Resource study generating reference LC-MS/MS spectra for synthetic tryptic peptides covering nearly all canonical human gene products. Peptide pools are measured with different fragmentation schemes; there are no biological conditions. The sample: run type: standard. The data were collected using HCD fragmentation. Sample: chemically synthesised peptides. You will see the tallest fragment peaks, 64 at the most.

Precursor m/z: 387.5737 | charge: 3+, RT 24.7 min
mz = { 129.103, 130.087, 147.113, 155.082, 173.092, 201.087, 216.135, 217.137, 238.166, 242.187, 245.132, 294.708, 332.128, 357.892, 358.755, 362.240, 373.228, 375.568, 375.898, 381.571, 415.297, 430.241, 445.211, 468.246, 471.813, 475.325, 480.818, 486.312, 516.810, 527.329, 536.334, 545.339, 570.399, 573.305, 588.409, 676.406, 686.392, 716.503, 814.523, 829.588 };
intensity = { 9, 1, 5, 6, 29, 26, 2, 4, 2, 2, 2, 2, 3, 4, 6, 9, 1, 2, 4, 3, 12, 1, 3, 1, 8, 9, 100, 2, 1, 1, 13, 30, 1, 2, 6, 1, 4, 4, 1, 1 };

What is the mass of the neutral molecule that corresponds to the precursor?
The expression (m/z − 1.00728) × 3 evaluates to 1159.699 Da.

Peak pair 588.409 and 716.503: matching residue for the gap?
The observed gap, 128.094, agrees with the residue mass of lysine (K), 128.095.

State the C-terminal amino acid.
K = lysine.

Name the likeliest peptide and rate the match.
{"AEMLKIISKK": "99%"}

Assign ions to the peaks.
129.103 y1-H2O, 130.087 y1-NH3, 147.113 y1, 173.092 a2, 201.087 b2, 216.135 int SK, 217.137 int ML-CO, 238.166 y4++, 242.187 int LK, 245.132 int ML, 294.708 y5++, 332.128 b3, 358.755 y6++, 362.240 y3, 373.228 int MLK, 381.571 precursor-H2O+++, 415.297 y7++, 445.211 b4, 471.813 y8-H2O++, 475.325 y4, 480.818 y8++, 486.312 int MLKI, 536.334 y9-H2O++, 545.339 y9++, 570.399 y5-H2O, 573.305 b5, 588.409 y5, 686.392 b6, 716.503 y6, 829.588 y7

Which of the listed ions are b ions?
b2, b3, b4, b5 and b6.

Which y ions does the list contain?
y1, y3, y4, y5, y6, y7, y8 and y9.

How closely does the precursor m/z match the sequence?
-0.5 ppm, based on a calculated m/z of 387.5739.

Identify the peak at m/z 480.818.
The peak at m/z 480.818 belongs to y8++, i.e. the last 8 residues (MLKIISKK), charge 2+.